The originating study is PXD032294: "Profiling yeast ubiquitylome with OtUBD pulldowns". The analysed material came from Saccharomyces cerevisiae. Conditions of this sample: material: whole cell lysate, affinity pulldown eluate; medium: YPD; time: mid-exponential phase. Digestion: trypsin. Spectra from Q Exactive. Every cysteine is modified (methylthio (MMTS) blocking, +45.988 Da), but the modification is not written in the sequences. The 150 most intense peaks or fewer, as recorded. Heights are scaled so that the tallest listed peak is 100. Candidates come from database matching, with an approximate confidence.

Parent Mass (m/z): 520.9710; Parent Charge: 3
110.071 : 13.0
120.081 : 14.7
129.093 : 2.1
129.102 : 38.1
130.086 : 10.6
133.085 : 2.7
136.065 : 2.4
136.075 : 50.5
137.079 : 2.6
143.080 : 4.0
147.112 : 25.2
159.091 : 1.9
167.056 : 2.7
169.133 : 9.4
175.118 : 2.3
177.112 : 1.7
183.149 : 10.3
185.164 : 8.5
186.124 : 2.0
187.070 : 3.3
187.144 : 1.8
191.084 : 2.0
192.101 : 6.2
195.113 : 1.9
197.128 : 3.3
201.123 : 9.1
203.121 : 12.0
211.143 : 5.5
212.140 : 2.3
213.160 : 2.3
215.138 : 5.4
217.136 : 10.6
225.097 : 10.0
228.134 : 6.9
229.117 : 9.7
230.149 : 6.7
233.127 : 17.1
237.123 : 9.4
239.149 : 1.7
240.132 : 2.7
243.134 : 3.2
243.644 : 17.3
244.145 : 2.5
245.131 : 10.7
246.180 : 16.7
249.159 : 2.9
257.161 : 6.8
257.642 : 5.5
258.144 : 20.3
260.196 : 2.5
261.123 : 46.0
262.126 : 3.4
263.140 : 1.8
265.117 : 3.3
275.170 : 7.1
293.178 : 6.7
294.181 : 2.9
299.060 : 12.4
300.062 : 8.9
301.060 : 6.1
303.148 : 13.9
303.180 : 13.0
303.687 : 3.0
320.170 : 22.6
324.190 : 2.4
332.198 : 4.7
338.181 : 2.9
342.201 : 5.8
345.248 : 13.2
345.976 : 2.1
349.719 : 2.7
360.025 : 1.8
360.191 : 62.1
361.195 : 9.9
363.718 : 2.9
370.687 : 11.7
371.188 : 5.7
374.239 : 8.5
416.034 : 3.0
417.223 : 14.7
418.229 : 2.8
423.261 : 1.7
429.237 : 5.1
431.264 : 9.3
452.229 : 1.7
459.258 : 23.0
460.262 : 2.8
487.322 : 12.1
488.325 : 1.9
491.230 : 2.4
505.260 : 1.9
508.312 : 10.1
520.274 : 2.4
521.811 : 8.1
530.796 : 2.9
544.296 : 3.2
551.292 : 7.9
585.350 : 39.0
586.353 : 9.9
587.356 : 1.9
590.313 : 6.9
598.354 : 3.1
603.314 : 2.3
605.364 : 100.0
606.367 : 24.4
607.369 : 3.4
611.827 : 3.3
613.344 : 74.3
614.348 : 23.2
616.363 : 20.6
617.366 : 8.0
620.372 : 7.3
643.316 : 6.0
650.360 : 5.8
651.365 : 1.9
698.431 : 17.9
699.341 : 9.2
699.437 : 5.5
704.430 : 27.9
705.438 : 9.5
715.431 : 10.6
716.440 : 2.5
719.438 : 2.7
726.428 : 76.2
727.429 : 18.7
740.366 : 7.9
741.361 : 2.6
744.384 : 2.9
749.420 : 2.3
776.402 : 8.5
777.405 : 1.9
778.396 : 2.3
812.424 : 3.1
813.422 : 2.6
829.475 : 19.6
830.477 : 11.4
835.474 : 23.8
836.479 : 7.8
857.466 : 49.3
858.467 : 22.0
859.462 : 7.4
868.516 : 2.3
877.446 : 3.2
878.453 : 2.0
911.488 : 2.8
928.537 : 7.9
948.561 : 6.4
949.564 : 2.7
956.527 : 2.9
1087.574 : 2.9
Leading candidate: YRPPVLMVPYVVK, high, 99%
Formula: C76H121N17O16S
Error: +0.9 ppm
Share of listed intensity explained: 67%
Cleavages seen: 11 of 12
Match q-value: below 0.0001
Protein match: C-22 sterol desaturase ERG5 (ERG5, P54781)
Position in protein: 399-411
Measured neutral mass: 1559.891 Da
Residues the ladder does not order: Y1-R2
Identified fragments: y5 at 605.364, b6 at 726.428, b5 at 613.344, internal VPY at 360.191, immonium Y at 136.075, b7 at 857.466, internal PY at 261.123, a5 at 585.350, y1-H2O at 129.102, y6 at 704.430, y1 at 147.112, y5 M+1 at 606.367, y7 at 835.474, b5 M+1 at 614.348, internal VPYV at 459.258, b2 at 320.170, b7 M+1 at 858.467, a7 at 829.475, b6 M+1 at 727.429, a6 at 698.431, internal PY-CO at 233.127, y2 at 246.180, b3 at 417.223, b2-NH3 at 303.148, y3 at 345.248, a7 M+1 at 830.477, internal LM at 245.131, internal LM-CO at 217.136, y1-NH3 at 130.086, y4 at 508.312, internal VPY M+1 at 361.195, a5 M+1 at 586.353, y6 M+1 at 705.438, internal PV-CO at 169.133, internal VL-CO at 185.164, a8 at 928.537, y7 M+1 at 836.479, y8 at 948.561, a6 M+1 at 699.437, b4^2 at 257.642, b7^2 at 429.237, y5 M+2 at 607.369, internal PY M+1 at 262.126, internal PV at 197.128, b8 at 956.527, b6^2 at 363.718, internal PPV at 294.181, internal VPYV M+1 at 460.262, b3 M+1 at 418.229, y8 M+1 at 949.564, immonium Y M+1 at 137.079, internal MVPY at 491.230, internal VL at 213.160, internal PP at 195.113, a5 M+2 at 587.356, internal YV at 263.140